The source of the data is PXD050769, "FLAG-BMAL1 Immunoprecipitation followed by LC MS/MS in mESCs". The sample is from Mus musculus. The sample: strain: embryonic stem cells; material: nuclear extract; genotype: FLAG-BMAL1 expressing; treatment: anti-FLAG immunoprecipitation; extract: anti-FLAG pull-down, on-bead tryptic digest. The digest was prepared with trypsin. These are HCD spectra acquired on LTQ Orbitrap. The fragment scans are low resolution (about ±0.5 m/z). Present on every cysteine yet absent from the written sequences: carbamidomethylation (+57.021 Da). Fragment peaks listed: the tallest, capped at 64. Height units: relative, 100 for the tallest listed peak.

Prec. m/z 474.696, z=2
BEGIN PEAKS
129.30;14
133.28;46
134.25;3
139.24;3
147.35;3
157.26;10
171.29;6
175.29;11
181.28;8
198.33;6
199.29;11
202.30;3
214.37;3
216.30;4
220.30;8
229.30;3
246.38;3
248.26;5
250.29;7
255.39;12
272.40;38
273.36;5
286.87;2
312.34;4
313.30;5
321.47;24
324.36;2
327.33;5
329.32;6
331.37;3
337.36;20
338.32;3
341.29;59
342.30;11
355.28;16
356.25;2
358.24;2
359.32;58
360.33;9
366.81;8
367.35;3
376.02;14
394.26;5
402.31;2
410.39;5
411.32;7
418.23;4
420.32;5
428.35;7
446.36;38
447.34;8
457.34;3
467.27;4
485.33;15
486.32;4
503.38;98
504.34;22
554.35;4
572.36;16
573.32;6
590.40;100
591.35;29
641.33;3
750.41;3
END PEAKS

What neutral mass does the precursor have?
947.377 Da; that is (m/z − 1.00728) times 2.

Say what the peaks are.
- 157.26: y1-H2O
- 171.29: a2
- 175.29: y1
- 181.28: b2-H2O
- 199.29: b2
- 255.39: y2-NH3
- 272.40: y2
- 331.37: a3
- 341.29: b3-H2O
- 359.32: b3 or y3
- 376.02: y7²⁺
- 446.36: y4 or b4
- 485.33: b5-H2O
- 503.38: y5 or b5
- 572.36: b6-H2O
- 590.40: y6 or b6

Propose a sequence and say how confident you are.
[Gln->pyro-Glu]-QSCSGSSPR 99%

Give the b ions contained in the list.
b2.

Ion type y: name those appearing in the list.
y1, y2 and y7.

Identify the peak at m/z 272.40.
Assignment for m/z 272.40: y2, i.e. the last 2 residues (PR), charge 1+.